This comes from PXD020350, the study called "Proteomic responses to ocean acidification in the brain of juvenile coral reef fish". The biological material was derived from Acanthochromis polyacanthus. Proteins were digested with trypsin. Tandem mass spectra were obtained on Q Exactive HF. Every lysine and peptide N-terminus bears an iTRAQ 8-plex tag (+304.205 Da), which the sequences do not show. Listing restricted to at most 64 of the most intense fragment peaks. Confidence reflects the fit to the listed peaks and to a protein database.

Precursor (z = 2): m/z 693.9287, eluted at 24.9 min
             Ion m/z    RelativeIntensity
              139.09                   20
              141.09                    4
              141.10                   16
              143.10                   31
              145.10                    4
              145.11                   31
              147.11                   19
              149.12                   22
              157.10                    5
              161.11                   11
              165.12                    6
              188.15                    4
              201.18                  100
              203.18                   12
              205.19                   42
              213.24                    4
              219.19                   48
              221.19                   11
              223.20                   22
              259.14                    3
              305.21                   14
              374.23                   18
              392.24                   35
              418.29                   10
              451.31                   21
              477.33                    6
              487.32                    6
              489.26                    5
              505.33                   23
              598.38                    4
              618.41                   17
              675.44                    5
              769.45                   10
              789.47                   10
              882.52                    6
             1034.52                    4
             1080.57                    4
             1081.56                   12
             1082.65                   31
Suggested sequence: SILGNFK
Reliability: 0.99
Modified residues: only the fixed ones | Theoretical neutral mass: 1385.8492 Da | Source protein: Translationally-controlled tumor protein homolog (A0A3Q1GIS5) | Position in protein: 122-128 | Organism: Acanthochromis polyacanthus | Residues whose order the peaks leave open: G4-N5
Peaks accounted for: 305.21 [tag ion]; 392.24 [b1]; 451.31 [y1]; 477.33 [a2]; 487.32 [b2-H2O]; 505.33 [b2]; 598.38 [y2]; 618.41 [b3]; 769.45 [y4]; 789.47 [b5]